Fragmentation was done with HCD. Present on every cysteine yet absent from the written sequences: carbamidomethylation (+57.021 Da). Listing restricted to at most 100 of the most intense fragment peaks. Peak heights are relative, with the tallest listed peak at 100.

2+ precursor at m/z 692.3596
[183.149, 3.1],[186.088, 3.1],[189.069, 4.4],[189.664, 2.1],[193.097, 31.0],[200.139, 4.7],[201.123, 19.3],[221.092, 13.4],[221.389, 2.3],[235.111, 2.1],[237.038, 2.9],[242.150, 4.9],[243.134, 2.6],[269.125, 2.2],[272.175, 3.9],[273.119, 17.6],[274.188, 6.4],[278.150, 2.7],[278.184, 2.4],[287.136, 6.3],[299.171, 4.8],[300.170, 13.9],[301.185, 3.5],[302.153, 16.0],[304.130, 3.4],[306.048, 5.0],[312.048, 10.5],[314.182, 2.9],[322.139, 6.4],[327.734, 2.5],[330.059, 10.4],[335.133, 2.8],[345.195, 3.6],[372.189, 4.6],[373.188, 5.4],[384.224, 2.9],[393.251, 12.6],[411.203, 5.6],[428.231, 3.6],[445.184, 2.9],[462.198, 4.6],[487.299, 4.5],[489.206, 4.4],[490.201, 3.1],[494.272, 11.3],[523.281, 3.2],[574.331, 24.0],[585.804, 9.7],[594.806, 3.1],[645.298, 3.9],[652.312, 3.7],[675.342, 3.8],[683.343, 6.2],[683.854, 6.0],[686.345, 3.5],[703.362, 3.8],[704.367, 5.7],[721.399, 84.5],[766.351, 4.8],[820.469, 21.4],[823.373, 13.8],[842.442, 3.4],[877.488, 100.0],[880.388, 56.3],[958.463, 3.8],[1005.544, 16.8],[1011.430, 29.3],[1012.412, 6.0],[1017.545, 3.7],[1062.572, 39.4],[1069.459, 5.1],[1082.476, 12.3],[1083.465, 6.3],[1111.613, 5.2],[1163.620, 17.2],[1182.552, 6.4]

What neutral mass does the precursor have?
Result 1382.705 Da; calc: (m/z − 1.00728) × 2.

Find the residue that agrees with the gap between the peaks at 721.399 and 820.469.
The residue mass of valine (V) is 99.068, which matches the gap of 99.070.

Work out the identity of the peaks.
{"274.188": "y2 +VR", "487.299": "y4 +NV", "574.331": "y5 +S", "721.399": "y6 +F", "820.469": "y7 +V", "877.488": "y8 +G", "1005.544": "y9 +Q", "1062.572": "y10 +G", "1163.620": "y11 +T", "221.092": "b2 +GY", "322.139": "b3 +T", "704.367": "y6-NH3", "494.272": "y9-H2O²⁺", "523.281": "y10-NH3²⁺", "304.130": "b3-H2O", "489.206": "b5-H2O", "645.298": "b7-H2O", "880.388": "b9-NH3", "193.097": "a2", "683.343": "precursor-H2O²⁺", "186.088": "int. GQ", "269.125": "int. TGQ-H2O", "287.136": "int. TGQ"}

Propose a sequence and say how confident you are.
GYTGQGVFSNVVR (99%)